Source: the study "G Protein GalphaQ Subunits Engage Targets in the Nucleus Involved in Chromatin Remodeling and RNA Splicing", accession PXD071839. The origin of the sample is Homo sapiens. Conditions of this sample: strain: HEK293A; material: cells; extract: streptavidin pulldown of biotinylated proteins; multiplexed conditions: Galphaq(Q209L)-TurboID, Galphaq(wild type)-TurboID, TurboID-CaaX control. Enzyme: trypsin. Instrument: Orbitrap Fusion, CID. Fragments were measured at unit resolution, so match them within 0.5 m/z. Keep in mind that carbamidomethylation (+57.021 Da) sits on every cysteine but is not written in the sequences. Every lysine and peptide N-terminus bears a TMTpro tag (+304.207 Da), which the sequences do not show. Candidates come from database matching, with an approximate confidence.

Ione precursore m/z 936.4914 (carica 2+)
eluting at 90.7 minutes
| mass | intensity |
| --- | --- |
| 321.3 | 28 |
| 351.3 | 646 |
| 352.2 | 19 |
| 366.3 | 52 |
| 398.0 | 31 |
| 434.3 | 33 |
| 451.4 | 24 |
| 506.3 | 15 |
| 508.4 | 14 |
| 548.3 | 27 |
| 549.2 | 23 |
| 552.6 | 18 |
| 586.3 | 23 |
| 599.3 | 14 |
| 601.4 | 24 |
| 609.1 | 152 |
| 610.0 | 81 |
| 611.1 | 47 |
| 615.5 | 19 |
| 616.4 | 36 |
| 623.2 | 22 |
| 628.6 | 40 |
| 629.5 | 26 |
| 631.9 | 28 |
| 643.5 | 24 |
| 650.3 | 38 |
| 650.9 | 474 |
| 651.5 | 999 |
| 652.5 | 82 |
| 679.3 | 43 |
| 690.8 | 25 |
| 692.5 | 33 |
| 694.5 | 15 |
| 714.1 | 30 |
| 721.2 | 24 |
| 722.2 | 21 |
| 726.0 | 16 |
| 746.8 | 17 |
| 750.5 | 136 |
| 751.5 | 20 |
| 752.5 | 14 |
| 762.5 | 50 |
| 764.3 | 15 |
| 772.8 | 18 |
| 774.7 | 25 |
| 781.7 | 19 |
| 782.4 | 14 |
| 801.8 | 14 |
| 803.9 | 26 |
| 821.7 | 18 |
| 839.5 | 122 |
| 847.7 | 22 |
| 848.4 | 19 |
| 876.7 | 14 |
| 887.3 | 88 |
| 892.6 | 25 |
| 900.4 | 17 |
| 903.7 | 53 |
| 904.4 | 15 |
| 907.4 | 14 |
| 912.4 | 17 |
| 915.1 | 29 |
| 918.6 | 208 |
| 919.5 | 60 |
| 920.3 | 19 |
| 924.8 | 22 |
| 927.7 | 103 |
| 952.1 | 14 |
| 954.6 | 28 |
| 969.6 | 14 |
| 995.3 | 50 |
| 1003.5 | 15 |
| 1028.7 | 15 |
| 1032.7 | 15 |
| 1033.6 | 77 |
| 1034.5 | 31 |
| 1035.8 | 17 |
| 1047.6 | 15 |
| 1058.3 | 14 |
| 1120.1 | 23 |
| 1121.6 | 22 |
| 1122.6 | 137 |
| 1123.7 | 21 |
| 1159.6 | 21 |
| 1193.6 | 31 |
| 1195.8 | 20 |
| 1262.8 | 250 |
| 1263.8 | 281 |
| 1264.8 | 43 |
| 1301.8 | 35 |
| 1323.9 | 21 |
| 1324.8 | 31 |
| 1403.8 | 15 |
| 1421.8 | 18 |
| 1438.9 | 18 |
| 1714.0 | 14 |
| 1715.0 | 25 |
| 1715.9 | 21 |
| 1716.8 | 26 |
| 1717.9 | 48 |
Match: ENMAPAN[Deamidated]SEATK 99%
Mods: deamidation on N7
Chemical formula: C66[13C]14H132N16[15N]4O28S
Error: +4.8 ppm
Matched intensity: 35%
Cleavages seen: 6 of 11
Taxon: Homo sapiens
Order not shown by the fragments: E1-N2, P5-A6, S8-T11
Fragment ions: 451.4 y1; 548.3 b2; 651.5 a3; 679.3 b3; 750.5 b4; 751.5 b4 M+1; 839.5 y5; 918.6 b6; 919.5 b6 M+1; 927.7 precursor-H2O²⁺; 954.6 y6; 1033.6 b7; 1034.5 b7 M+1; 1122.6 y8; 1123.7 y8 M+1; 1193.6 y9; 1324.8 y10